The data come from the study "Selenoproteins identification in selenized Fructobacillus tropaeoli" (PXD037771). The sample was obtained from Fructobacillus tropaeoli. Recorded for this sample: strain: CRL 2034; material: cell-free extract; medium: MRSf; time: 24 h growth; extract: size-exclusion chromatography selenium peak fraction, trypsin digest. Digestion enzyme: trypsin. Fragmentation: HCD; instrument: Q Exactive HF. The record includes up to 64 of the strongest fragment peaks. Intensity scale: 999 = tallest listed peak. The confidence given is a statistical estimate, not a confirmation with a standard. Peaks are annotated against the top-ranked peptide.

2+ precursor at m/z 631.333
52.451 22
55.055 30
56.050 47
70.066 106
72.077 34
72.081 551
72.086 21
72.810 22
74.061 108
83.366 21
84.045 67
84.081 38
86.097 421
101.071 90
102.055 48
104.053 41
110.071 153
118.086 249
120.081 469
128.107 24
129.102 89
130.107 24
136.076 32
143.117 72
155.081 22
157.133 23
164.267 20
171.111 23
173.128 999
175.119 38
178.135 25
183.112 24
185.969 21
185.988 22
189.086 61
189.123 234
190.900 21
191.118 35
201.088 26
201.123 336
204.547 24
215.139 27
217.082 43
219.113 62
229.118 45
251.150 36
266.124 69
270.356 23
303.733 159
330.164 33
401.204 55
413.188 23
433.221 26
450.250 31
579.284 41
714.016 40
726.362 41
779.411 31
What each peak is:
| m/z | ion |
|---|---|
| 118.09 | y1 +V |
| 189.12 | y2 +A |
| 201.12 | b2 +TV |
| 330.16 | b3 +E |
| 401.20 | b4 +A |
| 779.41 | b7 +IHQ |
| 171.11 | y2-H2O |
| 183.11 | b2-H2O |
| 74.06 | a1 |
| 173.13 | a2 |
| 191.12 | int(FA-CO) |
| 201.09 | int(EA) |
| 219.11 | int(FA) |
| 229.12 | int(VE) |
| 251.15 | int(IH) |
| 266.12 | int(HQ) |
| 450.25 | int(AIHQ) |
| 72.08 | V immonium |
| 84.05 | E-H2O immonium |
| 86.10 | L/I immonium |
| 101.07 | Q immonium |
| 102.06 | E immonium |
| 110.07 | H immonium |
| 120.08 | F immonium |
Sequence: TVEAIHQFFAV
Conf.: almost certain, 99%
Could also be: -
Modified residues: none
Monoisotopic mass: 1260.6503 Da
Backbone bonds with an ion: 6 of 10
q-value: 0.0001
Observed mass: 1260.651 Da
Residues the ladder does not order: T1-V2, I5-Q7